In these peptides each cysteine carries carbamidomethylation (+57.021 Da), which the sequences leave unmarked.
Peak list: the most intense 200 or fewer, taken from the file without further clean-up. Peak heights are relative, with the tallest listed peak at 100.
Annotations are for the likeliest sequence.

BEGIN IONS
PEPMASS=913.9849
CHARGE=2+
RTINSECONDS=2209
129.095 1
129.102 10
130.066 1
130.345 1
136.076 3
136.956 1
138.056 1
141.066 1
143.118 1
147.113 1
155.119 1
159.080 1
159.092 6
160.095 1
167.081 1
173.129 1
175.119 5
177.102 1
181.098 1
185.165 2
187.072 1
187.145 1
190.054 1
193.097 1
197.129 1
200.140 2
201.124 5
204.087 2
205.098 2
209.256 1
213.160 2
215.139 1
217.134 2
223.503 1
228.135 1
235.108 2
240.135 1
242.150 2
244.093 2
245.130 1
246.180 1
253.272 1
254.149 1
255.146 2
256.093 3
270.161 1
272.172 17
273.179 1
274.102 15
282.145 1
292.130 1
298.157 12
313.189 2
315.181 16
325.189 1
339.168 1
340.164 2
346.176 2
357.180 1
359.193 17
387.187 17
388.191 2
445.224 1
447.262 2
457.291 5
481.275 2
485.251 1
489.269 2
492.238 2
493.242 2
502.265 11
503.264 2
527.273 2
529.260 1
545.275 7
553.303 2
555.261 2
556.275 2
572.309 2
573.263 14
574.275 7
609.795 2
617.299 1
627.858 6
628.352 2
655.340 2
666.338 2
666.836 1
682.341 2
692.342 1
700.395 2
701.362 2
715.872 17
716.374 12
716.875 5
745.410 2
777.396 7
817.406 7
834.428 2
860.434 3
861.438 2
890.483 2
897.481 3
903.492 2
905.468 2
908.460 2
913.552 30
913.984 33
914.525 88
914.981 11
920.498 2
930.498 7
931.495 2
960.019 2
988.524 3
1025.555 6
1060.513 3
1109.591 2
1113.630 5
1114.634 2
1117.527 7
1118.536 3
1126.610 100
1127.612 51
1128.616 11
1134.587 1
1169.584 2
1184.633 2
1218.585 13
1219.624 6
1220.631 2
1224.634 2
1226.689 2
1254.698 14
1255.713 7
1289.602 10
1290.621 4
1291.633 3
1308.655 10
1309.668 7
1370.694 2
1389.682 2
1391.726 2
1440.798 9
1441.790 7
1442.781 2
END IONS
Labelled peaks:
y1: 175.119
y2: 272.172
y4: 502.265
y5: 617.299
y7: 817.406
y8: 930.498
y10: 1126.610
y11: 1254.698
y11^2+: 627.858
y12: 1440.798
b2: 159.080
b3: 274.102
b4: 387.187
b5: 573.263
b6: 701.362
b8: 897.481
y2-NH3: 255.146
y10-NH3: 1109.591
b2-H2O: 141.066
b3-H2O: 256.093
b5-H2O: 555.261
a4: 359.193
a5: 545.275
precursor-NH3^2+: 905.468
precursor^2+: 913.984
int. LS-CO: 173.129
int. VL-CO: 185.165
int. PV: 197.129
int. LS: 201.124
int. VL: 213.160
int. WK: 315.181
imm(W): 159.092
imm(W) isotope: 160.095
b4 isotope: 388.191
y4 isotope: 503.264
y8 isotope: 931.495
y10 isotope: 1127.612
y10 2nd isotope: 1128.616
y12 isotope: 1441.790
y12 2nd isotope: 1442.781
First choice: ASDIWKPVLSIDTEPR (secure)
Modified residues: none
Elemental formula: C82H131N21O26
Precursor error: -1.2 ppm
Matched intensity: 50%
Backbone bonds with an ion: 11 of 15
Observed mass: 1825.955 Da

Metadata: This sample is of Homo sapiens origin. Which fragmentation method? HCD.